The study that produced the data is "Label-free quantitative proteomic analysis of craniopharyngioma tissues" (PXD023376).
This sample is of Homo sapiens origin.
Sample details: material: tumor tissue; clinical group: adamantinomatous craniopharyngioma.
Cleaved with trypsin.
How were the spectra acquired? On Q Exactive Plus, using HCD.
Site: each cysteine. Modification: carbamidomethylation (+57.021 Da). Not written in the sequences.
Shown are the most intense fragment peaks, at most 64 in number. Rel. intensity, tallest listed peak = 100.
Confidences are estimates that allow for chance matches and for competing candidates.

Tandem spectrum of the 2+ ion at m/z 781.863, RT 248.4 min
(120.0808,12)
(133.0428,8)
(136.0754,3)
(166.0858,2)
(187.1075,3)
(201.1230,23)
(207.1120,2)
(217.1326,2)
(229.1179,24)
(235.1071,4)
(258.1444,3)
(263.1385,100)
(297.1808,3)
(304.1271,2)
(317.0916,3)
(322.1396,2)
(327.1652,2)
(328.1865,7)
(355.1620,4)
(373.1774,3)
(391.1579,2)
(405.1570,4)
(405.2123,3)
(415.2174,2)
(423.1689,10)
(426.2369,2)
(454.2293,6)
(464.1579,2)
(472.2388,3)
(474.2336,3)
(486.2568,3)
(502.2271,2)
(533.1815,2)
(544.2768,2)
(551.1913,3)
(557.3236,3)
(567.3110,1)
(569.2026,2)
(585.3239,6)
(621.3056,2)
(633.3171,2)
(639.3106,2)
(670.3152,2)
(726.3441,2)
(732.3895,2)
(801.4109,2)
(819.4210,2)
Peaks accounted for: [(120.0808, "imm F"), (133.0428, "imm C(cam)"), (166.0858, "y1"), (187.1075, "int(VS)"), (201.1230, "a2"), (207.1120, "int(FS-CO)"), (229.1179, "b2"), (235.1071, "int(FS)"), (258.1444, "int(SGL)"), (263.1385, "y2"), (304.1271, "int(SFS-H2O)"), (322.1396, "int(SFS)"), (328.1865, "b3"), (405.1570, "y3-H2O"), (405.2123, "int(SGLF)"), (415.2174, "b4"), (423.1689, "y3"), (454.2293, "b5-H2O"), (472.2388, "b5"), (567.3110, "b6-H2O"), (585.3239, "b6"), (732.3895, "b7"), (801.4109, "b8-H2O"), (819.4210, "b8")]
Proposed peptide: DLVSGLFSFSSCPF
Match confidence: high
Modified residues: only the fixed ones | Molecular formula: C72H103N15O22S | Theoretical neutral mass: 1561.7123 Da | Organism: Homo sapiens | Observed mass: 1561.711 Da | Termini: one end was not made by the enzyme